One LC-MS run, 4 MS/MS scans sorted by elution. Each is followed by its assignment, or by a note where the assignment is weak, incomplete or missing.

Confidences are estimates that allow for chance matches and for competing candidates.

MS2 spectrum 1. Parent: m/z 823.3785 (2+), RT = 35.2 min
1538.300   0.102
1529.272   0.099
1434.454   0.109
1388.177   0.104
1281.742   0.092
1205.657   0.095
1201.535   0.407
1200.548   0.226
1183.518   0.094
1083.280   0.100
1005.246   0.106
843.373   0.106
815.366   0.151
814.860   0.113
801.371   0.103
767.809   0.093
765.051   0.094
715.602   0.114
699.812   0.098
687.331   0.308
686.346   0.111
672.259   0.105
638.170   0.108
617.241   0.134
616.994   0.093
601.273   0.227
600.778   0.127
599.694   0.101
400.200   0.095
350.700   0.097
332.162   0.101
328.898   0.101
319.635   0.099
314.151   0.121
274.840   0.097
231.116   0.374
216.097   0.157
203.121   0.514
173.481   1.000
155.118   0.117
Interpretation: VMTNPSNTNGPN[+0.9840]GDVK
ID confidence: tentative
Lower-ranked matches: VMTNPSNTN[+0.9840]GPNGDVK (tentative)
Explained peaks, taking the likeliest candidate: {"203.121": "a2", "231.116": "b2", "314.151": "b3-H2O", "332.162": "b3", "600.778": "y12²⁺", "687.331": "y7", "699.812": "y14-NH3²⁺", "801.371": "y8", "814.860": "precursor-NH3²⁺", "815.366": "precursor-NH3²⁺ 13C", "1183.518": "y12-NH3", "1200.548": "y12"}

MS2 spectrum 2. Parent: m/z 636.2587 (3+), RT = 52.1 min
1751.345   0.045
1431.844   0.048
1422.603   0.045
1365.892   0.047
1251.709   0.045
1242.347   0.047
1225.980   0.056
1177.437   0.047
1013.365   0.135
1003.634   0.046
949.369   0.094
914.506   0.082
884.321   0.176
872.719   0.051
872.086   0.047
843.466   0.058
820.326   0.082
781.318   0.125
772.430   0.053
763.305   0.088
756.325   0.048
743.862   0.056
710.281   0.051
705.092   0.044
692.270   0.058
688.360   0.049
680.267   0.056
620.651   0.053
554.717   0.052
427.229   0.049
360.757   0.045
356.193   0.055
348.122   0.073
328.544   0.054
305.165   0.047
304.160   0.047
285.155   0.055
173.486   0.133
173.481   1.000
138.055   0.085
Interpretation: AM[+15.9949]EFAGSAIEGMNM[+31.9898]DER
ID confidence: doubtful
Lower-ranked matches: AM[+15.9949]EFAGSAIEGM[+31.9898]NMDER (doubtful)
Explained peaks, taking the likeliest candidate: {"304.160": "y2", "348.122": "b3", "692.270": "b7-H2O", "710.281": "b7", "763.305": "b8-H2O", "781.318": "b8", "884.321": "y7", "1013.365": "y8"}

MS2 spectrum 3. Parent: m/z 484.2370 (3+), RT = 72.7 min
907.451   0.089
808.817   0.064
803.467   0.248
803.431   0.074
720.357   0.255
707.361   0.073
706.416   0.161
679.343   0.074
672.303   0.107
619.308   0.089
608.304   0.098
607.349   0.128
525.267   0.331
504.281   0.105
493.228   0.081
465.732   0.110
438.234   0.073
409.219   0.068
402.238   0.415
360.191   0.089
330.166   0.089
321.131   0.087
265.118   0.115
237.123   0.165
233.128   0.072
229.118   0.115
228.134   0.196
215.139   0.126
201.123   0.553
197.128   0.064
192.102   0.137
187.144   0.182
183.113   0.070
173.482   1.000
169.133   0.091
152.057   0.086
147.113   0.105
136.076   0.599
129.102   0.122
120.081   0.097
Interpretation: LTYTLDAM[+15.9949]SGSFK at M+1
ID confidence: confident
Stretches of unproven order: L1-T2, Y3-D6, G10-F12
Explained peaks: {"120.081": "immonium F", "129.102": "y1-H2O", "136.076": "immonium Y", "147.113": "y1", "187.144": "a2", "197.128": "b2-H2O", "215.139": "b2", "330.166": "int(TLD)", "360.191": "b3-H2O", "438.234": "y4", "493.228": "int(YTLD)", "525.267": "y5", "608.304": "y6-CH4SO", "672.303": "y6", "679.343": "y7-CH4SO", "707.361": "b6", "907.451": "y9-CH4SO"}

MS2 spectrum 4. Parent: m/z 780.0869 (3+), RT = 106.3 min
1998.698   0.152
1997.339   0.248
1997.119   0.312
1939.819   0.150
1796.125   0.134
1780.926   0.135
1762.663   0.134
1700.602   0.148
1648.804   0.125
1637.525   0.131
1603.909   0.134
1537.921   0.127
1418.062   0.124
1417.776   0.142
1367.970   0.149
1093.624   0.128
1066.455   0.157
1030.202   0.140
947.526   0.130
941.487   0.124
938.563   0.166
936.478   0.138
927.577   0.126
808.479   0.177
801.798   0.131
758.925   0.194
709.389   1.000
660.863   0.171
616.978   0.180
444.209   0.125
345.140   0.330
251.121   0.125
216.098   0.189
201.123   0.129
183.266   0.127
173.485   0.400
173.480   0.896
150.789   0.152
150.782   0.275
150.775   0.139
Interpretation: TNEVYTLVPPNAMVHNIVIGR at M+1
ID confidence: fairly confident
Protein: Uncharacterized protein (CHLRE_03g199759v5, A8JBN8); Residues: 223-243; Stretches of unproven order: T1-N2, Y5-L7, P10-V14, H15-R21
Explained peaks: {"216.098": "b2", "345.140": "b3", "444.209": "b4", "660.863": "y12²⁺", "709.389": "y13²⁺", "758.925": "y14²⁺", "808.479": "y7", "947.526": "y17²⁺", "1417.776": "y13", "1648.804": "b15-H2O"}

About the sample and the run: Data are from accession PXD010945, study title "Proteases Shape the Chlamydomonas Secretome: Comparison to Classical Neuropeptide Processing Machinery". Origin (species): Chlamydomonas reinhardtii. Experimental condition: material: soluble secretome of mating gametes; extract: SDS-PAGE gel slice, tryptic digest. Protease used: trypsin. MS instrument: Orbitrap Fusion | fragmentation: HCD.